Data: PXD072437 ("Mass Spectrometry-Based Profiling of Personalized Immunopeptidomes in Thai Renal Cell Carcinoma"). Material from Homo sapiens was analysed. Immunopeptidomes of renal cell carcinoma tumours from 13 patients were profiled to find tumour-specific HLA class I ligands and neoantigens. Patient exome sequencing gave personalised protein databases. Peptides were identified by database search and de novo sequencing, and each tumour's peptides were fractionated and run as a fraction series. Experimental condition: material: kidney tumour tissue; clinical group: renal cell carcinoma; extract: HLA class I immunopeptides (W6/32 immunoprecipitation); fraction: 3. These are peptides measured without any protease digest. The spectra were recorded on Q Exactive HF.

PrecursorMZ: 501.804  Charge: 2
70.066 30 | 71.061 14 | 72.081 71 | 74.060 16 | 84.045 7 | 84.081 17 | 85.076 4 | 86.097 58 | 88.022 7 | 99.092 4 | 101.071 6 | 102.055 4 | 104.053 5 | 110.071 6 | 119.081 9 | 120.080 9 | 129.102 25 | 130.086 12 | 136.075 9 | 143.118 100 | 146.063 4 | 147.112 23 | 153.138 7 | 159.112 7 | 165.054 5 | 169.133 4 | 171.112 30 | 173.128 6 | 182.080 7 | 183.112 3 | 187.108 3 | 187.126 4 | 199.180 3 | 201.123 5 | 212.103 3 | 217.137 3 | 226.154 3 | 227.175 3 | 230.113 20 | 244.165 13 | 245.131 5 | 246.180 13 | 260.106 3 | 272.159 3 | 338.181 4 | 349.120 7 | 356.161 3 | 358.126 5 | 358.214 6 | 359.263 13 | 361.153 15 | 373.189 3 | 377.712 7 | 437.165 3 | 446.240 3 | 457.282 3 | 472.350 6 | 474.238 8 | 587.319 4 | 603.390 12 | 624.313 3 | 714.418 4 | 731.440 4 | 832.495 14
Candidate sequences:
  AVTQMILVK (high)
PTMs: none
Elemental formula: C45H83N11O12S
Matched intensity: 75%
Cleavages seen: 7 of 8
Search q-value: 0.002
Order not fixed by the main ion series: A1-V2
Matched peaks:
y1	147.112
y2	246.180
y3	359.263
y4	472.350
y5	603.390
y6	731.440
y7	832.495
b2	171.112
b3	272.159
y1-H2O	129.102
y1-NH3	130.086
y6-NH3	714.418
y8-H2O++	457.282
a2	143.118
a3	244.165
int VT-CO	173.128
int VT-H2O	183.112
int IL-CO	199.180
int VT	201.123
int TQ-H2O	212.103
int MI-CO	217.137
int IL	227.175
int TQ	230.113
int MI	245.131
int QM	260.106
int MIL	358.214
int TQM	361.153
int QMI	373.189
int TQMI	474.238
imm. V	72.081
imm. T	74.060
imm. Q-NH3	84.045
imm. K-NH3	84.081
imm. L/I	86.097
imm. Q	101.071
imm. M	104.053